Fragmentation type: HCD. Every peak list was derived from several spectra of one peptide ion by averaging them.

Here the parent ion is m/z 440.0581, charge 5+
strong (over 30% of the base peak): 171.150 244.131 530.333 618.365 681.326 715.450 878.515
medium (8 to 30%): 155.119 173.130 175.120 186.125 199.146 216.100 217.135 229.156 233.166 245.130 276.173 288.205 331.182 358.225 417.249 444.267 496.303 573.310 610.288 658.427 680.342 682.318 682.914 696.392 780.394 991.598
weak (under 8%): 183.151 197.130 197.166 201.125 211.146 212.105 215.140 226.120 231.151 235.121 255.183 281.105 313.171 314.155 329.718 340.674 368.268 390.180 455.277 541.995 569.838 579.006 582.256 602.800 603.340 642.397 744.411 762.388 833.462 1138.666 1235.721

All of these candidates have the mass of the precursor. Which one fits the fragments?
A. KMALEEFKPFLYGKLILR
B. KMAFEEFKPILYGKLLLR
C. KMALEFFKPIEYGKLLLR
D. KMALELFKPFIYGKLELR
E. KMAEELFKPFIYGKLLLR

Candidate D, KMALELFKPFIYGKLELR.

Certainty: confident, 99%
Identified fragments:
175.12 → y1
288.21 → y2
417.25 → y3
530.33 → y4
658.43 → y5
329.72 → y5++
715.45 → y6
358.23 → y6++
878.52 → y7
991.60 → y8
496.30 → y8++
1138.67 → y9
569.84 → y9++
1235.72 → y10
618.37 → y10++
455.28 → y11+++
542.00 → y13+++
331.18 → b3
444.27 → b4
573.31 → b5
833.46 → b7
603.34 → b10++
313.17 → b3-H2O
314.16 → b3-NH3